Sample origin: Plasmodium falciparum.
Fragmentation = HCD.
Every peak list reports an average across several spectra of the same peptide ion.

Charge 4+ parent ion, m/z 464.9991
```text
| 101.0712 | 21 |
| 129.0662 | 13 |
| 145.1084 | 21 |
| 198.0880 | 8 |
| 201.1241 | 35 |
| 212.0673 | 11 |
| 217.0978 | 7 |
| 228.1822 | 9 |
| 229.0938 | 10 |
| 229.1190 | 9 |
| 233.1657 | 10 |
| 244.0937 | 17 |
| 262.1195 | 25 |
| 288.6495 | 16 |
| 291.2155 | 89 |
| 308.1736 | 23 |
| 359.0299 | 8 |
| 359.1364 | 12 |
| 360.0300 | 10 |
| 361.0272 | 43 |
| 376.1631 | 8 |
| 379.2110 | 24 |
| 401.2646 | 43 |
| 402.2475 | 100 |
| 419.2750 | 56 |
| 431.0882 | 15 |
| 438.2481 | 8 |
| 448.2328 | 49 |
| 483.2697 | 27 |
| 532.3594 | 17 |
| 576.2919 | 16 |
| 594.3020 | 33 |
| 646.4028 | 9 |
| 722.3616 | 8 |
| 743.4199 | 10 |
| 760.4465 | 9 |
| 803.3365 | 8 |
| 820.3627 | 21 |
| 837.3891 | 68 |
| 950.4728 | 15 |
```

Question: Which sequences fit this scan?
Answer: [+144.1021]-YASQQDIFNNLQK[+144.1021]
Assignment confidence: high

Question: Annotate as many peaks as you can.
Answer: 101.0712 = immonium Q; 145.1084 = intact tag; 201.1241 = int(DI-CO); 229.0938 = int(NN); 229.1190 = int(DI); 244.0937 = int(QD); 262.1195 = int(FN); 291.2155 = y1; 308.1736 = b1; 376.1631 = int(FNN); 379.2110 = b2; 401.2646 = y2-H2O; 402.2475 = y2-NH3; 419.2750 = y2; 438.2481 = a3; 448.2328 = b3-H2O; 532.3594 = y3; 576.2919 = b4-H2O; 594.3020 = b4; 646.4028 = y4; 722.3616 = b5; 743.4199 = y5-NH3; 760.4465 = y5; 820.3627 = b6-NH3; 837.3891 = b6; 950.4728 = b7